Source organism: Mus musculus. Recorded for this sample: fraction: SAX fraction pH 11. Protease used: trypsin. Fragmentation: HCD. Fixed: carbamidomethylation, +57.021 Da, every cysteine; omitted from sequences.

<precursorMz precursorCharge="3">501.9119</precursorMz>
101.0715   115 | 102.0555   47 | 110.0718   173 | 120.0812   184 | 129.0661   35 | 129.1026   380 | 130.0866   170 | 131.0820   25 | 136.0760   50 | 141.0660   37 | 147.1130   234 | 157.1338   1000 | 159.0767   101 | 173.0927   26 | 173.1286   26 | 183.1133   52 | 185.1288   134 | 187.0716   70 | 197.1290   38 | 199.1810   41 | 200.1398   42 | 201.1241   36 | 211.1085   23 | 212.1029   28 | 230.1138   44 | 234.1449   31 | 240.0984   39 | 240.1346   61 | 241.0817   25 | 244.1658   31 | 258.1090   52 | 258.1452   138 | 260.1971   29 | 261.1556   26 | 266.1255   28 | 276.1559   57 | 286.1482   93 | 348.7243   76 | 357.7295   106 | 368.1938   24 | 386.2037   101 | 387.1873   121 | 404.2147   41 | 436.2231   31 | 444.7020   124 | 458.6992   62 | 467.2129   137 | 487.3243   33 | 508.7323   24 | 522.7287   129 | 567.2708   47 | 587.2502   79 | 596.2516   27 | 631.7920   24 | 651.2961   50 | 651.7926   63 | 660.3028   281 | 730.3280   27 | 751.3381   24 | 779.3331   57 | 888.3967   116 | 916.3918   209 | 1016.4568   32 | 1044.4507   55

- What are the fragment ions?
  a2 157.13; y1-H2O 129.10; y11(2+) 660.30; y1 147.11; imm F 120.08; imm H 110.07; y1-NH3 130.09; y2-H2O 258.15; b2 185.13; y3-NH3 387.19; imm Q 101.07; int(GE-CO) 159.08; y3-H2O 386.20; int(GE) 187.07; y11-NH3(2+) 651.79; y2 276.16; int(QE) 258.11; y11-H2O(2+) 651.30; imm E 102.06; y9(2+) 567.27; int(QE-CO) 230.11; y3 404.21; int(QE-H2O) 240.10; y7(2+) 436.22; int(HQ) 266.13; y10(2+) 631.79

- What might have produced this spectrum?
  AIGEFDRSSHQEK, probability 0.99